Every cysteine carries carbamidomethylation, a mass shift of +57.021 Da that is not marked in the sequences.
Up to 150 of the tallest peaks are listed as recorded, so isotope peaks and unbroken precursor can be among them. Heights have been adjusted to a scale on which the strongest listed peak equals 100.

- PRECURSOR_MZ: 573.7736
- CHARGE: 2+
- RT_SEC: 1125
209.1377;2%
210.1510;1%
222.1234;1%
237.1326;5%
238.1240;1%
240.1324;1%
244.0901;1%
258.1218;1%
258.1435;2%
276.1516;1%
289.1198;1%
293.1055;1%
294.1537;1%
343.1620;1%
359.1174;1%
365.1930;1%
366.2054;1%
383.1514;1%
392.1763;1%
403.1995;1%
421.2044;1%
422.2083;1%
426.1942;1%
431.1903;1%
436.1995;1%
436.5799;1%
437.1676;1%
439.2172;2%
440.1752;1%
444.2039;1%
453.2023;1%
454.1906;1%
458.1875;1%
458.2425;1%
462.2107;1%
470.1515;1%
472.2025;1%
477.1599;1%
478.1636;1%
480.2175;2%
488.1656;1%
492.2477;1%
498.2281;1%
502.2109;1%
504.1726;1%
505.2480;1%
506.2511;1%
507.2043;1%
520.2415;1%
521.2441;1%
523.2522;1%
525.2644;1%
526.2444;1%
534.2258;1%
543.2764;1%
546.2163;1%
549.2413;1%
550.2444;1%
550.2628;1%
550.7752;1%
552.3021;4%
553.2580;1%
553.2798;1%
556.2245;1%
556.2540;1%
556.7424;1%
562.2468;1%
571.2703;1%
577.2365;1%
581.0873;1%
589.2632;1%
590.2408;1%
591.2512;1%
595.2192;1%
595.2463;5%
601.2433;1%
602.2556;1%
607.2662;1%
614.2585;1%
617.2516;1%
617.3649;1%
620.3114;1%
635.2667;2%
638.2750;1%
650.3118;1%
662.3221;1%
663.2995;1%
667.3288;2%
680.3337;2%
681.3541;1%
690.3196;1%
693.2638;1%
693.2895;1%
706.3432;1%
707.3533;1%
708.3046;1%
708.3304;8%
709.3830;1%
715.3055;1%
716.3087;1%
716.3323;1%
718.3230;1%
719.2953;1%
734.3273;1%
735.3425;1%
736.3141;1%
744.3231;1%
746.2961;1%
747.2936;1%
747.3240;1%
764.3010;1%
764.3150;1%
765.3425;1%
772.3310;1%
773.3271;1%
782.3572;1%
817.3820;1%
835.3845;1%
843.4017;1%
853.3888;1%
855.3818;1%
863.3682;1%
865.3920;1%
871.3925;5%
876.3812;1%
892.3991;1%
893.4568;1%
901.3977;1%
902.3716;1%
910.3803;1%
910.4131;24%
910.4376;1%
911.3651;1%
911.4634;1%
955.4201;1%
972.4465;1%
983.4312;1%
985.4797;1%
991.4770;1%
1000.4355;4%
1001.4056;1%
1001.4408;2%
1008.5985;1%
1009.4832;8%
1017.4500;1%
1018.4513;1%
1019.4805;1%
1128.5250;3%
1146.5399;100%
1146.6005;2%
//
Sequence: HVGADDLYEK, almost certain, 99%
Chemical formula: C50H75N13O18 | Explained intensity: 85% | Cleavages seen: 9 of 9 | Species: Caulobacter vibrioides | Neutral mass: 1145.533 Da | Order not fixed by the main ion series: none
Peak identities:
y2: 276.1516
y3: 439.2172
y4: 552.3021
y5: 667.3288
y6: 782.3572
y7: 853.3888
y8: 910.4131
y9: 1009.4832
y9 2+: 505.2480
b2: 237.1326
b3: 294.1537
b4: 365.1930
b5: 480.2175
b6: 595.2463
b7: 708.3304
b8: 871.3925
b8 2+: 436.1995
b9: 1000.4355
y2-H2O: 258.1435
y3-H2O: 421.2044
y7-H2O: 835.3845
y8-H2O: 892.3991
y9-H2O: 991.4770
b5-H2O: 462.2107
b6-H2O: 577.2365
b6-H2O 2+: 289.1198
b7-H2O: 690.3196
a2: 209.1377
a7: 680.3337
a8: 843.4017
a9: 972.4465
precursor: 1146.5399
int GAD: 244.0901
int VGAD: 343.1620
int GADD: 359.1174
int DDLY: 507.2043
b9 isotope: 1001.4408

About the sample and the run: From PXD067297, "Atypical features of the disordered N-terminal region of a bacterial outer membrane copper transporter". organism=Caulobacter vibrioides NA1000. Sample details: strain: NA1000; medium: PYE. Proteins were proteolysed with trypsin. Measured on timsTOF Pro.